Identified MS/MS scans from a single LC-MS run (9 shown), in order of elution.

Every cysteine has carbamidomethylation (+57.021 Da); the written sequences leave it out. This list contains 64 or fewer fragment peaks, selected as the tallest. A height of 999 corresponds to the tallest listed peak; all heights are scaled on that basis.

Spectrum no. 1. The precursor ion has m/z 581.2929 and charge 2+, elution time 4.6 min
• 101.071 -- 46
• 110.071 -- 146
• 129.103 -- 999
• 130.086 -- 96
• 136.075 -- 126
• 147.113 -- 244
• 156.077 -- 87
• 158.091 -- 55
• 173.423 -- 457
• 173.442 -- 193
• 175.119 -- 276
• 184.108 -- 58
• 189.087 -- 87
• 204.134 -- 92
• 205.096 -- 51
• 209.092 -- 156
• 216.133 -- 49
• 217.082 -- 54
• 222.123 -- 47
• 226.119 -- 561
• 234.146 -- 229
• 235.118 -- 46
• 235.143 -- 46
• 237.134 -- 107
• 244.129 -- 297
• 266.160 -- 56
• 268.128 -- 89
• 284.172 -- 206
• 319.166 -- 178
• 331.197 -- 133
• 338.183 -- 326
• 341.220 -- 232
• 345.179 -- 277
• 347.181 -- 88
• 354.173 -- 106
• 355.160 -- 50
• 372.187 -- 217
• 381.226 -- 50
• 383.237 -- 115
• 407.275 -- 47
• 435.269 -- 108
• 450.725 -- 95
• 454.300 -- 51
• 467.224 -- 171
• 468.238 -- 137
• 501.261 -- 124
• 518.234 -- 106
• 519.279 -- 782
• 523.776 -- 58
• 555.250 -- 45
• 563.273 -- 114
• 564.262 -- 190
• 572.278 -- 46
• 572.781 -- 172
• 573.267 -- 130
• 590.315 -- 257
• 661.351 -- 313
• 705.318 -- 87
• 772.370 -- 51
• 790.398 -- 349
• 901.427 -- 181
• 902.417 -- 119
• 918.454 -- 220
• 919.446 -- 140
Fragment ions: y(1) 147.113, y(2) 234.146, y(5) 519.279, y(6) 590.315, y(7) 661.351, y(8) 790.398, y(9) 918.454, y(10)^2 523.776, b(2) 244.129, b(3) 372.187, y(1)-H2O 129.103, y(1)-NH3 130.086, y(5)-H2O 501.261, y(9)-NH3 901.427, y(9)-H2O^2 450.725, b(2)-H2O 226.119, b(3)-H2O 354.173, b(3)-NH3 355.160, a(2) 216.133, prec-NH3^2 572.781, int(ST) 189.087, imm. Q 101.071
Best hit: DKQEAAPSTSK - 99%

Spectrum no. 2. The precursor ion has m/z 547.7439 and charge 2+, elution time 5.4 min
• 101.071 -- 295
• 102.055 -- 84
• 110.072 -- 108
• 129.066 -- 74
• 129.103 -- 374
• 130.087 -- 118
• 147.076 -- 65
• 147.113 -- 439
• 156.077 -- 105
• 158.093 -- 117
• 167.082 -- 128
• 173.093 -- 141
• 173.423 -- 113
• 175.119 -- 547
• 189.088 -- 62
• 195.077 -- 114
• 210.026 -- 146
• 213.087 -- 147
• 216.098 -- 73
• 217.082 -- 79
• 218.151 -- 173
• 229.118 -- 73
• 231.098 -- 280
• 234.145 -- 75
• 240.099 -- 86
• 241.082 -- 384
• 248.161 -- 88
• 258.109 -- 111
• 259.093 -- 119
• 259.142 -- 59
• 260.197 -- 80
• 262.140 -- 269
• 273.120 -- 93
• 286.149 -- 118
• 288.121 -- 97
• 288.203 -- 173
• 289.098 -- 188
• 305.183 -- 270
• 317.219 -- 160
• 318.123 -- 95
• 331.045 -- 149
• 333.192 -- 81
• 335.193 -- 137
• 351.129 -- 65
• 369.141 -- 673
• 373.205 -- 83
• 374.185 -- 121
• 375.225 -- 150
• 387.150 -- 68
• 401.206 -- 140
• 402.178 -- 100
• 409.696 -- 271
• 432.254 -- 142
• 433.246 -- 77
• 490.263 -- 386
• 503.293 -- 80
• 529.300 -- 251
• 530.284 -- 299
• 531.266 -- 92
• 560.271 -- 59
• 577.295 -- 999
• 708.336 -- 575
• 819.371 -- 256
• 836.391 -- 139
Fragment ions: y(1) 147.113, y(2) 218.151, y(3) 305.183, y(4) 433.246, y(5) 490.263, y(6) 577.295, y(7) 708.336, y(8) 836.391, b(2) 259.093, b(3) 387.150, y(1)-H2O 129.103, y(1)-NH3 130.087, y(6)-NH3 560.271, y(8)-NH3 819.371, y(8)-H2O^2 409.696, b(2)-H2O 241.082, b(3)-H2O 369.141, a(1) 102.055, a(2) 231.098, int(QS) 216.098, int(EQ-H2O) 240.099, int(EQ) 258.109, int(SGQ) 273.120, imm. Q 101.071
Best hit: EEQMSGQSAK - 99%

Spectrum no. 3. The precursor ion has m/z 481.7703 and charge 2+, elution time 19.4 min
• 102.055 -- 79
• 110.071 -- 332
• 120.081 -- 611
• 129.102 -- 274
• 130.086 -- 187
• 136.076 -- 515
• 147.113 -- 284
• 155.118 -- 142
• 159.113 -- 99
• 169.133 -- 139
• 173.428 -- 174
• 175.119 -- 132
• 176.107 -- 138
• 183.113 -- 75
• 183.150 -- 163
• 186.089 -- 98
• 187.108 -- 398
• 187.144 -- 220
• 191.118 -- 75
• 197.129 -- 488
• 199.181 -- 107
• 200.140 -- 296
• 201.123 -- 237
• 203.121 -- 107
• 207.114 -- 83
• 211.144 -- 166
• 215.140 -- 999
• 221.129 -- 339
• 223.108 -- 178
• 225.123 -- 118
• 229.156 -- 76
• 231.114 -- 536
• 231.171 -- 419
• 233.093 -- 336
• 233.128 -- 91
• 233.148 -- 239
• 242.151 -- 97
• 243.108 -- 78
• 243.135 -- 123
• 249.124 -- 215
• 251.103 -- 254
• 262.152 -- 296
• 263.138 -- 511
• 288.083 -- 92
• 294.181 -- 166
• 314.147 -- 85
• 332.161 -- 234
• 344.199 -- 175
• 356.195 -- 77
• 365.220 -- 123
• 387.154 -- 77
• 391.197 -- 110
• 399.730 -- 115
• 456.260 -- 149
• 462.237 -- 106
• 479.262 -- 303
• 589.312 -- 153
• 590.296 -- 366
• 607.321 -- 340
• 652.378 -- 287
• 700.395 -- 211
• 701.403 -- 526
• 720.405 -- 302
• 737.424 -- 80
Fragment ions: y(1) 147.113, y(2) 294.181, y(3) 365.220, y(4) 479.262, y(5) 607.321, y(6) 720.405, b(2) 243.135, y(1)-H2O 129.102, y(1)-NH3 130.086, y(4)-NH3 462.237, y(5)-NH3 590.296, b(2)-H2O 225.123, a(1) 102.055, a(2) 215.140, int(QNA) 314.147, int(IQN) 356.195, imm. F 120.081
Best hit: ELIQNAFK - 99%

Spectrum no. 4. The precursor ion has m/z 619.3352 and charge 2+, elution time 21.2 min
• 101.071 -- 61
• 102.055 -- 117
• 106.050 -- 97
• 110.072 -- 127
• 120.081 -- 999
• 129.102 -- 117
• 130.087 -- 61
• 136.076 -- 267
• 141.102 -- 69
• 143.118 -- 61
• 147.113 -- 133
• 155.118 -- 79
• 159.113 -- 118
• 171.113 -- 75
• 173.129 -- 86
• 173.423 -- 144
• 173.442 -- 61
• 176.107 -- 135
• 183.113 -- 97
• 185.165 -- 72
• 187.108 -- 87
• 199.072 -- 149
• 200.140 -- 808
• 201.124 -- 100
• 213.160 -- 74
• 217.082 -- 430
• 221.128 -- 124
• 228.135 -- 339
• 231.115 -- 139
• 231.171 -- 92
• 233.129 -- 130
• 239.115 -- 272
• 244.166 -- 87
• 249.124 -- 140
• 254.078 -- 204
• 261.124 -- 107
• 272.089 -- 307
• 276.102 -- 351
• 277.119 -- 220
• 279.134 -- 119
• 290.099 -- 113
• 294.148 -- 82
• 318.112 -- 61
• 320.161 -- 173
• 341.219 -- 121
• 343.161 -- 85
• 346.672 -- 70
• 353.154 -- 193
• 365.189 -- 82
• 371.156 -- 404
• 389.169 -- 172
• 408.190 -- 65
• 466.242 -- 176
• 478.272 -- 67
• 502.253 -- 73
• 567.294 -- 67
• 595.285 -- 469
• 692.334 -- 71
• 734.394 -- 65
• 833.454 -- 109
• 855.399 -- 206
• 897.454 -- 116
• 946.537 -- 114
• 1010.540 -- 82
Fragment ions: y(1) 147.113, y(2) 294.148, y(3) 365.189, y(4) 478.272, y(6) 734.394, y(7) 897.454, y(8) 1010.540, b(2) 228.135, b(3) 341.219, y(1)-H2O 129.102, y(1)-NH3 130.087, y(2)-NH3 277.119, y(7)-CH4SO 833.454, y(8)-CH4SO 946.537, a(2) 200.140, imm. Q 101.071, imm. Y 136.076
Best hit: NILYQQLAM[+15.9949]K - 99%

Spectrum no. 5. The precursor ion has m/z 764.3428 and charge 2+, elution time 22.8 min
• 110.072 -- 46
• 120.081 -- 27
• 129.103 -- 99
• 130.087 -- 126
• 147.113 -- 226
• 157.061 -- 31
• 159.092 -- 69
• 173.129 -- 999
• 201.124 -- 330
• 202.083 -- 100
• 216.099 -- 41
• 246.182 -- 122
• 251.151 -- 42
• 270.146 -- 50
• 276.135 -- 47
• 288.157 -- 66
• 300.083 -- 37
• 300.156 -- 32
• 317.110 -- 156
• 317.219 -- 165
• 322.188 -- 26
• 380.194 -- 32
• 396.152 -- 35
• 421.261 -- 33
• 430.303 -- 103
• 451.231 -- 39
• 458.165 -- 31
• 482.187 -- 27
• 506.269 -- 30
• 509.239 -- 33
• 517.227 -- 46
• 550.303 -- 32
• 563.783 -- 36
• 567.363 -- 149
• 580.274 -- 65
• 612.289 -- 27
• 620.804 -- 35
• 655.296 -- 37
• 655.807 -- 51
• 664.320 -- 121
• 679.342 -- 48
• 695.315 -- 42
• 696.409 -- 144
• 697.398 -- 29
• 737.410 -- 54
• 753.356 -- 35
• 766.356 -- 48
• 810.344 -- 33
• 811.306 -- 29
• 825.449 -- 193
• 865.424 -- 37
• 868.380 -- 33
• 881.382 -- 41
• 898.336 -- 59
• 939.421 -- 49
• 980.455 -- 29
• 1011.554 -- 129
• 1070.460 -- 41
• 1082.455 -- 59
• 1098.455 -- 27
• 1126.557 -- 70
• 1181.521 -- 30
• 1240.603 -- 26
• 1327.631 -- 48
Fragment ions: y(6) 753.356, y(7) 868.380, y(8) 939.421, y(9) 1070.460, b(2) 201.124, a(2) 173.129
Best hit: SIQEMADEASQYR - 90%

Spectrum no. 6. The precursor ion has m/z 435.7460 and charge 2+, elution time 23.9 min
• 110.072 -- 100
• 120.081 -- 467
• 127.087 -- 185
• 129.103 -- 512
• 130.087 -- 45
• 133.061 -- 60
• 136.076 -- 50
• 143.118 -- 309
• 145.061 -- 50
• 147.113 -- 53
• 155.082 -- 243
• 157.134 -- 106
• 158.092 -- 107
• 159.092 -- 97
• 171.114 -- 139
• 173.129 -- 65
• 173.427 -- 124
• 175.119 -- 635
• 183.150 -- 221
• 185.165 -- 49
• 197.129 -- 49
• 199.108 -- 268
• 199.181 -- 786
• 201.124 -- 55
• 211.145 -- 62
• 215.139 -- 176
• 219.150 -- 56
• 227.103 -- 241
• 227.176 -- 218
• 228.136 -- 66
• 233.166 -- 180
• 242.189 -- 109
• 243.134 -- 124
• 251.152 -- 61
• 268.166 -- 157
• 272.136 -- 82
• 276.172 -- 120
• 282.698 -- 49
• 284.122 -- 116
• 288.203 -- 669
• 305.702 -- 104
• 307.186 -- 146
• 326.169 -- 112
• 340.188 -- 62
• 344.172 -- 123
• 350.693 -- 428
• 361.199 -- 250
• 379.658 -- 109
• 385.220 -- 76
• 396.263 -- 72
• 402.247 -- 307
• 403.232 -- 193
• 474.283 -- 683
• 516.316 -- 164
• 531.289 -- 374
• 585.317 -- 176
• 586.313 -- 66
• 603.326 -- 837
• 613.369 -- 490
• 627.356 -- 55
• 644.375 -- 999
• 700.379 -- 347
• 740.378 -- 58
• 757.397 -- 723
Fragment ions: y(1) 175.119, y(2) 361.199, y(3) 474.283, y(4) 603.326, y(5) 700.379, y(5)^2 350.693, y(6) 757.397, b(2) 171.114, b(3) 268.166, y(1)-NH3 158.092, y(2)-NH3 344.172, y(4)-H2O 585.317, y(6)-NH3 740.378, a(2) 143.118, int(PEL) 340.188, imm. W 159.092
Best hit: LGPELWR - 99%

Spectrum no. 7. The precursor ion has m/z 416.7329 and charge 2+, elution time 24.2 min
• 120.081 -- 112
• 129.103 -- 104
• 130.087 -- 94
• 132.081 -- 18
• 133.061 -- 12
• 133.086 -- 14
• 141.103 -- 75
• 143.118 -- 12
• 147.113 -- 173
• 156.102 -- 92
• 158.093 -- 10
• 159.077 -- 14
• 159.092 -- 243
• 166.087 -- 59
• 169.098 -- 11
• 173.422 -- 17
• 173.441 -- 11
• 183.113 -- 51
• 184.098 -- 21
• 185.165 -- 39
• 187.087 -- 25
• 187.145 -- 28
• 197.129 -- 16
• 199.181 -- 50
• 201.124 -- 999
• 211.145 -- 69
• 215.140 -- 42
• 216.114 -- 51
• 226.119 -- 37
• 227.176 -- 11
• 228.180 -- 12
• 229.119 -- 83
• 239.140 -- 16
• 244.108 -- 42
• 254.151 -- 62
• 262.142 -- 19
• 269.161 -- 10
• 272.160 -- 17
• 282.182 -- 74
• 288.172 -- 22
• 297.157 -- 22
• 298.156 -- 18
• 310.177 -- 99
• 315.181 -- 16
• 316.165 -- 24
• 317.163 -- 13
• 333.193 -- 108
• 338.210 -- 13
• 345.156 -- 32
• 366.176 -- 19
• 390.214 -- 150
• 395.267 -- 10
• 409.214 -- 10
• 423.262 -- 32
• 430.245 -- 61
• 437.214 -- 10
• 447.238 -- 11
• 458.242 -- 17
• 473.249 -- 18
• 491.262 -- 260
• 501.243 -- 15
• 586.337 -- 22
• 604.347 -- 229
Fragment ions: y(1) 147.113, y(2) 333.193, y(3) 390.214, y(4) 491.262, y(5) 604.347, b(2) 229.119, y(1)-H2O 129.103, y(1)-NH3 130.087, y(2)-H2O 315.181, y(2)-NH3 316.165, y(4)-H2O 473.249, y(5)-H2O 586.337, a(2) 201.124, int(TG) 159.077, int(IT-CO) 187.145, int(IT-H2O) 197.129, int(II-CO) 199.181, int(IT) 215.140, int(GW-CO) 216.114, int(II) 227.176, int(GW) 244.108, int(ITG-H2O) 254.151, int(ITG) 272.160, int(TGW) 345.156, int(ITGW) 458.242, imm. W 159.092
Best hit: DIITGWK - 99%

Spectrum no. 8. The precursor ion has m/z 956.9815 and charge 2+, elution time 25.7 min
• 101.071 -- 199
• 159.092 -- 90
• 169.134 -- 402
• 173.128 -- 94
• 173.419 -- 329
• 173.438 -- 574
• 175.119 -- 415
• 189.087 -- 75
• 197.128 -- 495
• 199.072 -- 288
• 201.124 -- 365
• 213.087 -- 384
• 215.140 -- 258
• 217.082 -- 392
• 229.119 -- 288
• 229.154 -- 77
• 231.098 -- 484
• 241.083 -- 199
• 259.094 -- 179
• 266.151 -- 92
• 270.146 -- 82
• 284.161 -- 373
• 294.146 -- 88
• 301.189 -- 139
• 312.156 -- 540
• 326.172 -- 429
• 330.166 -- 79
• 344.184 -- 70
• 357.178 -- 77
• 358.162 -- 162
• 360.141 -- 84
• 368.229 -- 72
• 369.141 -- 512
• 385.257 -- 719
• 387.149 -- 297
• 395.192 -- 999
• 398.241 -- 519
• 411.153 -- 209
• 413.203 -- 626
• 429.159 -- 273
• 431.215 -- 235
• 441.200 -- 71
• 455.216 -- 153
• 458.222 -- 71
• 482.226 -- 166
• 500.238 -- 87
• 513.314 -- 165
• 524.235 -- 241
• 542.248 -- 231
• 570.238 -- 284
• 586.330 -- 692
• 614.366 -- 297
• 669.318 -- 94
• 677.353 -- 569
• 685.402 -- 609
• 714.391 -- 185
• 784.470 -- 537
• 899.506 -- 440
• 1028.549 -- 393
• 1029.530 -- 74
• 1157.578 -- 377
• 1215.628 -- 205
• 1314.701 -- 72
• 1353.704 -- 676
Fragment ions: y(1) 175.119, y(3) 385.257, y(4) 513.314, y(5) 614.366, y(6) 685.402, y(7) 784.470, y(8) 899.506, y(9) 1028.549, y(10) 1157.578, y(12) 1353.704, y(12)^2 677.353, b(2) 217.082, b(3) 330.166, b(4) 431.215, y(3)-NH3 368.229, b(2)-H2O 199.072, b(3)-H2O 312.156, b(4)-H2O 413.203, b(5)-H2O 542.248, a(2) 189.087, int(PV-CO) 169.134, int(SI-CO) 173.128, int(PV) 197.128, int(SI) 201.124, int(TE-H2O) 213.087, int(IT) 215.140, int(VE) 229.119, int(TE) 231.098, int(EE-H2O) 241.083, int(EE) 259.094, int(EPV) 326.172, int(ITE) 344.184, int(VEE) 358.162, int(EPVE) 455.216, int(PVEED) 570.238, imm. Q 101.071
Best hit: ESITEPVEEDVATQPIR - 99%

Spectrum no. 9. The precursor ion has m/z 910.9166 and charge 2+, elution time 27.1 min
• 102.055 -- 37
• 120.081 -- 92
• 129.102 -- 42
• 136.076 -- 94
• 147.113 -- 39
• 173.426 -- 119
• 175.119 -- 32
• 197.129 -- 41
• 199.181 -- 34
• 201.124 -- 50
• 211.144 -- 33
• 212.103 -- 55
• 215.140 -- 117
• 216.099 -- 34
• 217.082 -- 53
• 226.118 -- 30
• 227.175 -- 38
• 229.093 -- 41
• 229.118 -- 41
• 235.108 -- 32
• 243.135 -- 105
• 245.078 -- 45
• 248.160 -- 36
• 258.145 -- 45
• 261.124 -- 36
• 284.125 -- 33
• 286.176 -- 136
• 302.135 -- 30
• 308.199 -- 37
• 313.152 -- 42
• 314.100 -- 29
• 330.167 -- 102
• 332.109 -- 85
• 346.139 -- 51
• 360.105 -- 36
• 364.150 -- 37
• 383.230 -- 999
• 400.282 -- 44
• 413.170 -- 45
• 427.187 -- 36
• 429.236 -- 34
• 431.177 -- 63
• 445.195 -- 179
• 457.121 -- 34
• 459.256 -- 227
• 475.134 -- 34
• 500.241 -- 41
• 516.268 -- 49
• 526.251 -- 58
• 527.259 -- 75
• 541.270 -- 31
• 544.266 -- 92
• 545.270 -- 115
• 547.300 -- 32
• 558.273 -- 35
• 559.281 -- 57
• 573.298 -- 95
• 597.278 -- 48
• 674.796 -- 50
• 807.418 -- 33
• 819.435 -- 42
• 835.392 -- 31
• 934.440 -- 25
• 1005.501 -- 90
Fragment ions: y(1) 147.113, y(2) 248.160, y(4) 459.256, y(5) 573.298, y(7) 819.435, y(9) 1005.501, b(2) 243.135, y(1)-H2O 129.102, a(2) 215.140, a(3) 330.167, int(PNT) 313.152, int(EDD) 360.105, int(EDDD) 475.134, imm. E 102.055, imm. F 120.081
Best hit: LEDDDEVADFVNPNTK - 90%

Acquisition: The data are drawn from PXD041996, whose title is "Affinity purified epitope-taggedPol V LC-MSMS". organism=Arabidopsis thaliana. RNA polymerase V was affinity purified from an Arabidopsis thaliana T87 cell line stably expressing FLAG-tagged NRPE1 and analysed by LC-MS/MS to confirm its subunit composition, supporting a cryo-EM structure of the Pol V elongation complex bound to KTF1. A single run was acquired. Anti-FLAG affinity purification of Pol V from T87 cells, anion exchange, filter-aided urea/IAA processing, trypsin digestion; C18 nanoLC 60 min gradient, Q Exactive data-dependent top 10 HCD. The sample: strain: T87 cell line; material: cultured cells; genotype: stably expressing 3xFLAG-10xHis-NRPE1 and GFP; extract: anti-FLAG affinity purified Pol V complex; medium: JPL3 medium. The digestion used trypsin. Tandem mass spectra were obtained on Q Exactive by means of HCD fragmentation.